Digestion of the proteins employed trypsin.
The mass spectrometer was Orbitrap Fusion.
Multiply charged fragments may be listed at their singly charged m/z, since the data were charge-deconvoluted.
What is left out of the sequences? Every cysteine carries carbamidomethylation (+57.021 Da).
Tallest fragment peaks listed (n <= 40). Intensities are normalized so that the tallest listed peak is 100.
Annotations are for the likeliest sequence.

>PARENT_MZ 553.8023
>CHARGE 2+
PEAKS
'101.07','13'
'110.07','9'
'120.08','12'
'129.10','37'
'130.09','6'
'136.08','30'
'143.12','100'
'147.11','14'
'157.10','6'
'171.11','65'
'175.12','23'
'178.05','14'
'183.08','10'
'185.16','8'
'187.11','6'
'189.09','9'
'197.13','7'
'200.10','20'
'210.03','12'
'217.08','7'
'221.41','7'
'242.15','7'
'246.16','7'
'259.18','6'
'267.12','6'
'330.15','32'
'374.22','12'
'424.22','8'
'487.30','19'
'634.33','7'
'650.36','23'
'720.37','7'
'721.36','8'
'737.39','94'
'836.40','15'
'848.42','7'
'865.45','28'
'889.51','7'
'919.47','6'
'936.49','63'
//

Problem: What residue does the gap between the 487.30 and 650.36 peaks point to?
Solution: The gap comes to 163.06. The residue that fits is tyrosine (Y), residue mass 163.06.

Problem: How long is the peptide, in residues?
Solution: It contains 10 residues.

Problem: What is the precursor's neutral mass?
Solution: 1105.590 Da, which is the difference m/z − 1.00728 multiplied by 2.

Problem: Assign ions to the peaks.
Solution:
- imm(Q), 101.07
- imm(Y), 136.08
- a2, 143.12
- b2, 171.11
- y1, 175.12
- int AQ, 200.10
- b3, 242.15
- y2, 246.16
- y3, 374.22
- y7-H2O++, 424.22
- y4, 487.30
- y5, 650.36
- y6-NH3, 720.37
- y6, 737.39
- y7-NH3, 848.42
- y7, 865.45
- y8-NH3, 919.47
- y8, 936.49

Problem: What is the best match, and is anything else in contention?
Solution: AVAQSYLQAR
How sure: confident

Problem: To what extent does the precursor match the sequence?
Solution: Since the calculated m/z is 553.8013, the error works out to +1.8 ppm.

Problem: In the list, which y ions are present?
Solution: y1, y2, y3, y4, y5, y6, y7 and y8.